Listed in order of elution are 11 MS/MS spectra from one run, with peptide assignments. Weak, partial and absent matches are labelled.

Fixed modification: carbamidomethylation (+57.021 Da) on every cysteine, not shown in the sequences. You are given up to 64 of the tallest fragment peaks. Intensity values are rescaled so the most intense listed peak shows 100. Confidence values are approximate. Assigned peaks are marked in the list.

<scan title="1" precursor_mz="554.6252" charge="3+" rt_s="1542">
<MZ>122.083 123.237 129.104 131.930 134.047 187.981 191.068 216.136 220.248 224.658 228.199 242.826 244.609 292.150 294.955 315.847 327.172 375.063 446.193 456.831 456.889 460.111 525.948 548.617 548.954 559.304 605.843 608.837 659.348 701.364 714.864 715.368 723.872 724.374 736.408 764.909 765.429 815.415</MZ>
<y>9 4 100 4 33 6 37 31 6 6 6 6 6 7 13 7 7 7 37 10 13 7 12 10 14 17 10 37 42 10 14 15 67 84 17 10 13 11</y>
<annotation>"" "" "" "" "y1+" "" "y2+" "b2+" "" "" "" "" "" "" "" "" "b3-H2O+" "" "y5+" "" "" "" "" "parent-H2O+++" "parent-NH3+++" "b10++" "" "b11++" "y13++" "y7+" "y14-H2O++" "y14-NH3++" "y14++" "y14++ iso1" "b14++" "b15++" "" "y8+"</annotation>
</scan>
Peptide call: SKETTATKNRVPSAGD (very high, 99%)
Elemental formula: C67H116N22O27 | Protein: Mitochondrial import receptor subunit TOM34 (TOMM34, Q15785)

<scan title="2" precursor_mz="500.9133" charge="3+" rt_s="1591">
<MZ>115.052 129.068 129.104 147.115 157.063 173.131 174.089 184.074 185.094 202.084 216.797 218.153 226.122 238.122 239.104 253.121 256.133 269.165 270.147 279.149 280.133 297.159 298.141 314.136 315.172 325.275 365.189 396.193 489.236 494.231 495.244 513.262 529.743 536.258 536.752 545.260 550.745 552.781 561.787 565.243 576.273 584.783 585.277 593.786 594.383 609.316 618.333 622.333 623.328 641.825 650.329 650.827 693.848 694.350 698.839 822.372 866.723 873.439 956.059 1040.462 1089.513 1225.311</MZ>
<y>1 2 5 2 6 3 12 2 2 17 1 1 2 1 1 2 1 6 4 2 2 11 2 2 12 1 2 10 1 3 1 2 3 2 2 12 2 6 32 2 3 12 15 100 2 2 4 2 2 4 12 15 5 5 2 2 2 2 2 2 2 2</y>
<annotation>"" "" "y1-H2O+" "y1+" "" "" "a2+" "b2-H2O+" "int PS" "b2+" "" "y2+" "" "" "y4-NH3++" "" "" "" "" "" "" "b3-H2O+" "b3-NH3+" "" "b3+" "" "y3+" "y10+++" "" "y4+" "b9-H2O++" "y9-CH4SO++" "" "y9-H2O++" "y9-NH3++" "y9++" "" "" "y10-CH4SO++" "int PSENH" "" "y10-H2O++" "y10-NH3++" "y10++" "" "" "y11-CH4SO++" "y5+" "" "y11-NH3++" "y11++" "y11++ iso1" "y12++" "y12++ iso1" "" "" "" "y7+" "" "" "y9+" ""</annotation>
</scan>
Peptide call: NSLPSENHKEM[Oxidation]AK (very high, 99%)
Elemental formula: C61H101N19O23S | Protein: Mitochondrial import receptor subunit TOM34 (TOMM34, Q15785)

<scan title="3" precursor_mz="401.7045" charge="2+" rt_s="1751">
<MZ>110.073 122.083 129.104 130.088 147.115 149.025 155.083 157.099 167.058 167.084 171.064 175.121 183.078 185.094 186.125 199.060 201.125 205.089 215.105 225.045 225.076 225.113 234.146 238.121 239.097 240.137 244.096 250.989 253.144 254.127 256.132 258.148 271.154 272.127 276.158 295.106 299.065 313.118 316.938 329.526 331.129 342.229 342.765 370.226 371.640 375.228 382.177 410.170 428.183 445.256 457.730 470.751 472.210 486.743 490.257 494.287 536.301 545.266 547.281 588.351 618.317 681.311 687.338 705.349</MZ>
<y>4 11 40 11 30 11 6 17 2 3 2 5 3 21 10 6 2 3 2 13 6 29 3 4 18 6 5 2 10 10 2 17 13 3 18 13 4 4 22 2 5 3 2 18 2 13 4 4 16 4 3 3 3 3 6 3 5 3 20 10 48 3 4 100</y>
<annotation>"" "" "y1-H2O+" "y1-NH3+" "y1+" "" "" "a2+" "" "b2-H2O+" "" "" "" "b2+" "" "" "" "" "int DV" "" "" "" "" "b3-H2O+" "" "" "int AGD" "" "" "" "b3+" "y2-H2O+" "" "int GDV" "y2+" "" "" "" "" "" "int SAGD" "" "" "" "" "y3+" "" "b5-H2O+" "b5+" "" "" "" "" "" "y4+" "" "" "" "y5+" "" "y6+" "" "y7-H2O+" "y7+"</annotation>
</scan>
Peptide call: PSAGDVEK (very high, 99%)
Elemental formula: C33H55N9O14 | Protein: Mitochondrial import receptor subunit TOM34 (TOMM34, Q15785)

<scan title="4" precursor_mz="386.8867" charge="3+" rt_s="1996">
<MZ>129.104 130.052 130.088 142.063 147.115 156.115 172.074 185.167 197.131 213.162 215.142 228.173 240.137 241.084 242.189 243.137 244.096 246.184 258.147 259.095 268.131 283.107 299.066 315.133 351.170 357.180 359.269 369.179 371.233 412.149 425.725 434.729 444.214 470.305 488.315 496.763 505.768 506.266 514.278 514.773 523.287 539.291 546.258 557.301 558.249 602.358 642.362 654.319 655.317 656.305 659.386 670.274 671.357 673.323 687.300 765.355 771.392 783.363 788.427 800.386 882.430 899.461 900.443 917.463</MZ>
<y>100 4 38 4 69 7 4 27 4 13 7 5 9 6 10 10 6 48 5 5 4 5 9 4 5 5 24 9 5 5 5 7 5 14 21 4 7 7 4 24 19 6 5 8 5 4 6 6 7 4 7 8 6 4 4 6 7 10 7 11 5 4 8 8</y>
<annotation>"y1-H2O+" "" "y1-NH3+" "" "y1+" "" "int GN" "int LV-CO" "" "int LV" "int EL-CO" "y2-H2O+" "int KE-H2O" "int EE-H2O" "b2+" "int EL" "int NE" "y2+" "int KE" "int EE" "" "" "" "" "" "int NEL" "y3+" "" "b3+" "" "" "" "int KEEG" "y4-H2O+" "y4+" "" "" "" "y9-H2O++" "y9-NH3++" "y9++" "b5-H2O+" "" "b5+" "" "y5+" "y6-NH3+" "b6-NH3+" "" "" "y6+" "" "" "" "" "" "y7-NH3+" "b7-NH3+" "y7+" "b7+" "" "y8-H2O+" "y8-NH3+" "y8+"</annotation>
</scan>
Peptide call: LKEEGNELVK (very high, 99%)
Elemental formula: C50H87N13O18 | Protein: Mitochondrial import receptor subunit TOM34 (TOMM34, Q15785)

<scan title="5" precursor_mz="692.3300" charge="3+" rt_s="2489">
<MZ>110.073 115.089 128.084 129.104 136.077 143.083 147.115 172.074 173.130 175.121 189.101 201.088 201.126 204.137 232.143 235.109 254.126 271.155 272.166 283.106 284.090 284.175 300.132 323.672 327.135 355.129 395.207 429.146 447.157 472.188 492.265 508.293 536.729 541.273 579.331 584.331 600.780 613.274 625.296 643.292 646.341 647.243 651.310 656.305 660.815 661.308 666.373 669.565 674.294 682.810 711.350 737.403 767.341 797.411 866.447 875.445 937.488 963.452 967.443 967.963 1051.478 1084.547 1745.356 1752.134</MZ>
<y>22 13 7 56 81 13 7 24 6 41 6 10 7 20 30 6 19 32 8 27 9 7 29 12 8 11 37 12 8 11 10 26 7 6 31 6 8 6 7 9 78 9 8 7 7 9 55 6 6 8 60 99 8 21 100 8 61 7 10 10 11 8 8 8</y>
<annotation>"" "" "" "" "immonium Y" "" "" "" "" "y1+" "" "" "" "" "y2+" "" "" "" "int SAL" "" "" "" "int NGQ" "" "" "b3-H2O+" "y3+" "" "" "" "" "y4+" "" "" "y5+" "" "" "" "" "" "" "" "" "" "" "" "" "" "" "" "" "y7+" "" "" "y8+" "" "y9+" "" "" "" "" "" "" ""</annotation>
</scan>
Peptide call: [Acetyl]-NESFRNGQYAEASALYGR (high, 90%)
Elemental formula: C89H131N27O31 | Protein: Mitochondrial import receptor subunit TOM34 (TOMM34, Q15785)

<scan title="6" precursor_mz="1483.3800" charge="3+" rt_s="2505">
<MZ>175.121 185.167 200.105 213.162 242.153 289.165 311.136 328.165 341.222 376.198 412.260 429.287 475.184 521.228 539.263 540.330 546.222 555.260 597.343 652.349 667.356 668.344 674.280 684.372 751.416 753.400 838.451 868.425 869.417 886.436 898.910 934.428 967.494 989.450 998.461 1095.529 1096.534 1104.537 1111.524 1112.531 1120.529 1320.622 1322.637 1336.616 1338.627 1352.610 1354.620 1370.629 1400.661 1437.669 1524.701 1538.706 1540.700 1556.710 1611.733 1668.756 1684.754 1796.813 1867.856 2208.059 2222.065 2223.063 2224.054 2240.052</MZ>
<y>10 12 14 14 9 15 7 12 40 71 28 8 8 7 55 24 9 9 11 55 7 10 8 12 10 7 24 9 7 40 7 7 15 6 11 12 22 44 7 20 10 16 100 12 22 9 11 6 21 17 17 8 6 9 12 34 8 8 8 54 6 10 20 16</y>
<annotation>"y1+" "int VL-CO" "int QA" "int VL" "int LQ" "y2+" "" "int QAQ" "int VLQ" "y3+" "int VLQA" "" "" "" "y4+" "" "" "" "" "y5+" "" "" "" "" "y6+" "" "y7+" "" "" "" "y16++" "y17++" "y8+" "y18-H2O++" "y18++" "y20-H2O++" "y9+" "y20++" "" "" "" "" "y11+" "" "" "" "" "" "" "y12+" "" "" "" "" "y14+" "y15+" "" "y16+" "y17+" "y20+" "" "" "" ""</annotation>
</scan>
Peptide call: ESFRNGQYAEASALYGRALRVLQAQGSSDPEEESVLYSNR (high, 90%)
Elemental formula: C190H295N57O67 | Protein: Mitochondrial import receptor subunit TOM34 (TOMM34, Q15785)

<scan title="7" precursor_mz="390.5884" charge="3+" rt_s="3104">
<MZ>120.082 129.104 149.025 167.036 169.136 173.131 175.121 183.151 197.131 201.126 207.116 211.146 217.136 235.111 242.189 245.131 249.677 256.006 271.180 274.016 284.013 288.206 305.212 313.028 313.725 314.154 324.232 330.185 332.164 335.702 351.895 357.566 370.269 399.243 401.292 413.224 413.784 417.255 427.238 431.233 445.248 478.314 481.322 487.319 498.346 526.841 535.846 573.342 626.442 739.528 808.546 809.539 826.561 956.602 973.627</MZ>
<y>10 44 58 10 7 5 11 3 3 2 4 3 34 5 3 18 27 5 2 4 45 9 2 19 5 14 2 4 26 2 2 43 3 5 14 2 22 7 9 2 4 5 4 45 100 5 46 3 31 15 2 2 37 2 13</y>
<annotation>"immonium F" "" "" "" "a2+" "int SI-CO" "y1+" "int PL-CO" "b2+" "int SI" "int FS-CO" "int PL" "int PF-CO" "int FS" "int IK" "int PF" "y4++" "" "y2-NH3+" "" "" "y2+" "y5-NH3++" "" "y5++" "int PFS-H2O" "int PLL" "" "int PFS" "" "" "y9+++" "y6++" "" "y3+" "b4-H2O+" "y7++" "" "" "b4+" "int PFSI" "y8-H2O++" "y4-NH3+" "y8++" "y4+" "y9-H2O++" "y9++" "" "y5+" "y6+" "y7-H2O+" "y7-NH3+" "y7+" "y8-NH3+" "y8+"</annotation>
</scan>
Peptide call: VPFSIKPLLR (very high, 99%)
Elemental formula: C57H96N14O12 | Protein: Mitochondrial import receptor subunit TOM34 (TOMM34, Q15785)

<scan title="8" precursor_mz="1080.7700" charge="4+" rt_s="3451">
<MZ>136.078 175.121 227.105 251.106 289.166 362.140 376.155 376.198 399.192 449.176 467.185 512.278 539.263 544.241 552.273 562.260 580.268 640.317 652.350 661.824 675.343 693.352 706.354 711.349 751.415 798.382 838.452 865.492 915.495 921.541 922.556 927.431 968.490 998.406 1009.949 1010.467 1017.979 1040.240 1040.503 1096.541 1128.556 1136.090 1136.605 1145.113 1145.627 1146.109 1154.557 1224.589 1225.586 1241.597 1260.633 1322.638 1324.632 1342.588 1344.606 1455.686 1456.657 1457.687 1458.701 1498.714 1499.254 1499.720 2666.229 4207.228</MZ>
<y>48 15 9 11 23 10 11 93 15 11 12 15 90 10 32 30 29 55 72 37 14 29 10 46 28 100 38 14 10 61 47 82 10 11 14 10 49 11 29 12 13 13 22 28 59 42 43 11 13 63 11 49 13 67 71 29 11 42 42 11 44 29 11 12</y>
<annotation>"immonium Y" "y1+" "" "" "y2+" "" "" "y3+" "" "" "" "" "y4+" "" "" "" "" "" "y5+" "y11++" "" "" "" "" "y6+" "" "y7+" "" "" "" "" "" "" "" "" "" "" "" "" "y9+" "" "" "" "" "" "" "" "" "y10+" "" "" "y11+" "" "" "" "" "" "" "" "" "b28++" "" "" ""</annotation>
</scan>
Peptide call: SFRNGQYAEASALYGRALRVLQAQGSSDPEEESVLYSNR as its M+1 isotope (low, 45%) / SFRN[Deamidated]GQYAEASALYGRALRVLQAQGSSDPEEESVLYSNR (very low, 30%)

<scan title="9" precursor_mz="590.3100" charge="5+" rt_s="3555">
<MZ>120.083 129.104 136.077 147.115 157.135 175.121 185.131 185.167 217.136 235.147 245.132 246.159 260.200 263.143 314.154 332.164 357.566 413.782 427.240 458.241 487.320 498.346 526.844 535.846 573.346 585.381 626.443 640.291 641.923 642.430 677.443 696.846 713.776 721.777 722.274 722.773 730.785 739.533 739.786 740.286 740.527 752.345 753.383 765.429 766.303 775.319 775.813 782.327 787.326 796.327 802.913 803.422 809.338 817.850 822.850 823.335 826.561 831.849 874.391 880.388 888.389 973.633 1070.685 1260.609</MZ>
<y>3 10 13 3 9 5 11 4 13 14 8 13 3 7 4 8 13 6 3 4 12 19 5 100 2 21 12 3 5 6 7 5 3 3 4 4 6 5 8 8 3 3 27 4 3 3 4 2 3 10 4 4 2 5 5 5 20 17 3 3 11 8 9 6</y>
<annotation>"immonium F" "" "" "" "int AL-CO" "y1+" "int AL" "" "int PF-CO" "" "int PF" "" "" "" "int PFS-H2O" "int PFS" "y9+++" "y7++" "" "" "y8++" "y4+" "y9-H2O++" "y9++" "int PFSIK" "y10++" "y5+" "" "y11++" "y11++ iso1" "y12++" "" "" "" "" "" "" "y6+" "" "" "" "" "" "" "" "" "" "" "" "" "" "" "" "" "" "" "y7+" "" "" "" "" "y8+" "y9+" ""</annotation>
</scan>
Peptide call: NCRDCIKDCTSALALVPFSIKPLLR (high, 90%)
Elemental formula: C127H215N37O37S3 | Protein: Mitochondrial import receptor subunit TOM34 (TOMM34, Q15785)

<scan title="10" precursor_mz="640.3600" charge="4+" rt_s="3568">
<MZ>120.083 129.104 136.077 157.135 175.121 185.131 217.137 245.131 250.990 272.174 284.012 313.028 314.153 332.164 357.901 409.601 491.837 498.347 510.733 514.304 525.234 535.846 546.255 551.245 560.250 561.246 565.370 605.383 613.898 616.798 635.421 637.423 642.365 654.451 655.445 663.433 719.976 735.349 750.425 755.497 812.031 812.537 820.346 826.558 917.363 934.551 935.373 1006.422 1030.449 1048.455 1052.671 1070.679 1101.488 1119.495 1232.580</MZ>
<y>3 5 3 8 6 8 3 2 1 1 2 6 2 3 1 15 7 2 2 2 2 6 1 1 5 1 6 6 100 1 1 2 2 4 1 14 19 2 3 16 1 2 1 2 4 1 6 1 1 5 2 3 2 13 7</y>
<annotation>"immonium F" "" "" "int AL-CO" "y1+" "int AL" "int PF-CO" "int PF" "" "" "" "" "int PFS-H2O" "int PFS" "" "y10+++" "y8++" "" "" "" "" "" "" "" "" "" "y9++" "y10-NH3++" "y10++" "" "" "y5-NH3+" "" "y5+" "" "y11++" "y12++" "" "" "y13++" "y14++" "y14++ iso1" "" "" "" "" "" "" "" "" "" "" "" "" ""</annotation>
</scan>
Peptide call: CIKDCTSALALVPFSIKPLLRR (high, 90%)
Elemental formula: C114H196N32O30S2 | Protein: Mitochondrial import receptor subunit TOM34 (TOMM34, Q15785)

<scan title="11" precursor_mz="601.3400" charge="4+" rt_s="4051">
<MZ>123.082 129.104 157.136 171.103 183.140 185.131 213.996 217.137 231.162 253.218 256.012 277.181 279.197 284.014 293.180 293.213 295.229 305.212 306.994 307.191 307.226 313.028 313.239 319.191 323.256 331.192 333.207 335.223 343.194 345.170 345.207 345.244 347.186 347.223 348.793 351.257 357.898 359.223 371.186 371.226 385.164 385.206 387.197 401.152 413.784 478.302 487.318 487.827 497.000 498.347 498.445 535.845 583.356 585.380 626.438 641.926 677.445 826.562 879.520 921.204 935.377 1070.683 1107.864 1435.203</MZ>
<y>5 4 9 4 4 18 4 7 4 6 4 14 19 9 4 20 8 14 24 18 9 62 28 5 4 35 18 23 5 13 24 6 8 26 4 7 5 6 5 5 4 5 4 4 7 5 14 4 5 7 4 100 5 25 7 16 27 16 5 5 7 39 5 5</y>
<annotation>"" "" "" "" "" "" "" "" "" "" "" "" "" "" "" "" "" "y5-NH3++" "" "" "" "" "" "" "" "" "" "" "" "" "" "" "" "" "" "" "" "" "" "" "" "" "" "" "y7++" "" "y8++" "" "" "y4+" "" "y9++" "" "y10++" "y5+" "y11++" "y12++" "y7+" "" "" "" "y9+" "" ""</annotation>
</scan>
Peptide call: CIKDCTSALALVPFSIKPLLR (high, 90%)
Elemental formula: C108H184N28O29S2 | Protein: Mitochondrial import receptor subunit TOM34 (TOMM34, Q15785)

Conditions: The material is from Homo sapiens. How were the ions fragmented? By HCD.